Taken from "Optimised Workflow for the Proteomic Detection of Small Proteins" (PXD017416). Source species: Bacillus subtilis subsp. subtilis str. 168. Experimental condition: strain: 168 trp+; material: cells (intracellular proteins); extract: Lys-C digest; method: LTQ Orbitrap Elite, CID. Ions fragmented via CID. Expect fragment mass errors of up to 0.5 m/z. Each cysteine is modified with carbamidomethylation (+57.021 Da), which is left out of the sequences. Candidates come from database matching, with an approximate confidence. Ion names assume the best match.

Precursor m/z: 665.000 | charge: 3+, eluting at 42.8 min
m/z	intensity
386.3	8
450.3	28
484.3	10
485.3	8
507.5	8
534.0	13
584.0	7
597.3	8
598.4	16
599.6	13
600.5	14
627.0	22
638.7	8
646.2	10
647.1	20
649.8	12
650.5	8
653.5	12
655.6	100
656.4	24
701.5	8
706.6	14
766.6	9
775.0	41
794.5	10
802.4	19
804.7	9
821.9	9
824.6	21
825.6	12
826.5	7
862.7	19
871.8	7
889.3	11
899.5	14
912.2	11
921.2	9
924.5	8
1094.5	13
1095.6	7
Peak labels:
| m/z | ion |
|---|---|
| 775.0 | y12^2+ |
| 450.3 | y7^2+ |
| 627.0 | y15^3+ |
| 824.6 | y13^2+ |
| 802.4 | y6 |
| 899.5 | y7 |
| 706.6 | y11^2+ |
| 600.5 | y9^2+ |
| 1094.5 | b9 |
| 649.8 | y10^2+ |
| 889.3 | y14^2+ |
| 794.5 | b7 |
| 507.5 | y8^2+ |
| 1095.6 | b9 isotope |
Sequences that fit:
  DTEVHIVWNPPWTRDK (0.99)
Formula: C91H133N25O26
Calculated mass: 1991.9854 Da
Matched intensity: 39%
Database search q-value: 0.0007
Source protein: Fe-S protein maturation auxiliary factor YitW (yitW, P70949)
Protein positions: 75-90
Species: Bacillus subtilis
Residues the ladder does not order: P11-K16